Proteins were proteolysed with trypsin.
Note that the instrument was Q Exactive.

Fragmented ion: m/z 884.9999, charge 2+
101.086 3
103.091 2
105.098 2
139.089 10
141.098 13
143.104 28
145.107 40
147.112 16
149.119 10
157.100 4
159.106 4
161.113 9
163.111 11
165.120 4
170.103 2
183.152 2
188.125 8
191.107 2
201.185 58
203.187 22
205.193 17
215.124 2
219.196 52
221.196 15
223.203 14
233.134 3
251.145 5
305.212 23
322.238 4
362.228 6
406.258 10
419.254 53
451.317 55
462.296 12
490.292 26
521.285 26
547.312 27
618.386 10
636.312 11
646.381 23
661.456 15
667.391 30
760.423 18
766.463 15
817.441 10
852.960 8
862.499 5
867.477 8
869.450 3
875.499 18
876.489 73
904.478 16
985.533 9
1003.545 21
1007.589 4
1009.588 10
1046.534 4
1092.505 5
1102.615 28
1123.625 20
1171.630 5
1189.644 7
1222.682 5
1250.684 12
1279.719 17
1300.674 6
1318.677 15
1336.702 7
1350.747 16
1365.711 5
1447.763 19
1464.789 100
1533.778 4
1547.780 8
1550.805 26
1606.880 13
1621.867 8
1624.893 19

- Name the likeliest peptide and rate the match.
  [+304.2054]-NAGVNGSVVSEK[+304.2054], very strong, 99%

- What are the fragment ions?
  876.489  p-NH3++
451.317  y1
419.254  b1
667.391  y3
1102.615  b9
547.312  b3
490.292  b2
646.381  b4
305.212  whole tag
1003.545  b8
1123.625  y8
760.423  b5
1279.719  y10
904.478  b7
1350.747  y11
1318.677  b11
766.463  y4
462.296  a2
618.386  a4
817.441  b6
1009.588  y7
985.533  b8-H2O
1189.644  b10
1300.674  b11-H2O
1171.630  b10-H2O
1222.682  y9

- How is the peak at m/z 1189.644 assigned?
  m/z 1189.644 is due to b10, that is, the first 10 residues (NAGVNGSVVS), charge 1+.

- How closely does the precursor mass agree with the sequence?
  The mass error is -5.0 ppm, as the calculated m/z is 885.0043.